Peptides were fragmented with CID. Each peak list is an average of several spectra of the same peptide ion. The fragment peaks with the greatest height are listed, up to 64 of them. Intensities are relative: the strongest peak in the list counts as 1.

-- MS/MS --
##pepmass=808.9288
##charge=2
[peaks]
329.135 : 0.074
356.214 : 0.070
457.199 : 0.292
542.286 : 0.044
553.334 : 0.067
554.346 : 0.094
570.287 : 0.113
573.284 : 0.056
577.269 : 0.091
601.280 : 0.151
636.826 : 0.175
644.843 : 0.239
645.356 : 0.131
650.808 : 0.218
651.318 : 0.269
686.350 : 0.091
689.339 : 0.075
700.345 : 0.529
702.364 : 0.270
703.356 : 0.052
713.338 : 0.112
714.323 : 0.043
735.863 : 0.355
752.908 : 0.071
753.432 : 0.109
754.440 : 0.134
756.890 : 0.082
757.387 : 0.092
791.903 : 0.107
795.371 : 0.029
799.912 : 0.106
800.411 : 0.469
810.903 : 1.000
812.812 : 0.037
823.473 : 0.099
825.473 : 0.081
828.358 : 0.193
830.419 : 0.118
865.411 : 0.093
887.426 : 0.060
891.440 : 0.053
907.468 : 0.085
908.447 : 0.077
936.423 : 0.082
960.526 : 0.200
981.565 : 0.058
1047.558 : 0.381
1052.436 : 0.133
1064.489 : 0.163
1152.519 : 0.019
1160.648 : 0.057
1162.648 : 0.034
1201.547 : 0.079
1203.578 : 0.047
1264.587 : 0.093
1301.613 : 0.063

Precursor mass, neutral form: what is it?
1615.843 Da = 2 × (m/z − 1.00728).

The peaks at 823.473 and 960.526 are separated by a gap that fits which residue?
Here the gap is 137.053, a match for histidine (H) with its residue mass of 137.059.

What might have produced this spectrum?
NVDQISHAAQHVVAK, probability 0.99

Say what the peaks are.
329.14: b3
457.20: b4
542.29: a5
553.33: y5
570.29: b5
601.28: b11++
644.84: y12++
645.36: y12++ iso1
650.81: b12++
651.32: b12++ iso1
700.35: b13++
702.36: y13++
735.86: b14++
799.91: precursor-H2O++
800.41: precursor-NH3++
823.47: y8
865.41: b8
908.45: a9
936.42: b9
960.53: y9
1047.56: y10
1064.49: b10
1160.65: y11
1201.55: b11

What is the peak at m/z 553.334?
The identity of the m/z 553.334 peak is y5: the last 5 residues (HVVAK), charge 1+.

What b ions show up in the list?
b3, b4, b5, b8, b9, b10, b11, b12, b13 and b14.

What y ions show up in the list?
y5, y8, y9, y10, y11, y12 and y13.